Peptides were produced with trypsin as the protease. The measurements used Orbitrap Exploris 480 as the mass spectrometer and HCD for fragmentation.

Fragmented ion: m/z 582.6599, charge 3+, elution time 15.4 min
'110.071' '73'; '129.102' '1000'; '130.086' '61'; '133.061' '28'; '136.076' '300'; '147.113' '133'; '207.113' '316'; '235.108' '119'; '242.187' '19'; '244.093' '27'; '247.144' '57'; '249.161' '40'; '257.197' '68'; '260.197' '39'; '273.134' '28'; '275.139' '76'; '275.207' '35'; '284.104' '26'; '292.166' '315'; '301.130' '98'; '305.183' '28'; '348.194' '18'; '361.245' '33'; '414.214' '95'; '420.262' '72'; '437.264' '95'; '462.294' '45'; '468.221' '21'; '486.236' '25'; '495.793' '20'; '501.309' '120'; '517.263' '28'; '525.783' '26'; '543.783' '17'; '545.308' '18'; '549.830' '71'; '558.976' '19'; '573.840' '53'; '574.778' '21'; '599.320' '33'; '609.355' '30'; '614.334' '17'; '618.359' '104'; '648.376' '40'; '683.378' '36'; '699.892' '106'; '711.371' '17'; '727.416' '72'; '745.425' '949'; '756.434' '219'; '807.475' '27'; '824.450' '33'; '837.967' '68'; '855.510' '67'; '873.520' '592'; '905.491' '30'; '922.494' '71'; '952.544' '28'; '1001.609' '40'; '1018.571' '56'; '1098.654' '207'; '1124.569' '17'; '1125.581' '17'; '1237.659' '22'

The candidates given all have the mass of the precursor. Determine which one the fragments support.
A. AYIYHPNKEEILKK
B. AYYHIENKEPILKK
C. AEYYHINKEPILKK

(A)
The counts of b and y ions that match are 12 for A, 8 for B and 4 for C.

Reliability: 98%
Fragment matches: y1 = 147.113 | y2 = 275.207 | y8 = 1001.609 | y8^2 = 501.309 | y9 = 1098.654 | y9^2 = 549.830 | y10^2 = 618.359 | y11^2 = 699.892 | y12^2 = 756.434 | y13^2 = 837.967 | y13^3 = 558.976 | b2 = 235.108 | b3 = 348.194 | y1-18 = 129.102 | y1-17 = 130.086 | y2-18 = 257.197 | y10-18^2 = 609.355 | a2 = 207.113 | IYH internal = 414.214 | PNKEEI internal = 711.371 | imm(H) = 110.071 | imm(Y) = 136.076
Another precursor seems to contribute: YKKPWTTLK (2+, m/z 582.84): y2 = 260.197 | b2 = 292.166 | y3 = 361.245 | b3 = 420.262 | y4 = 462.294 | y5 = 648.376 | y6 = 745.425 | y7 = 873.520 | b7 = 905.491 | b8 = 1018.571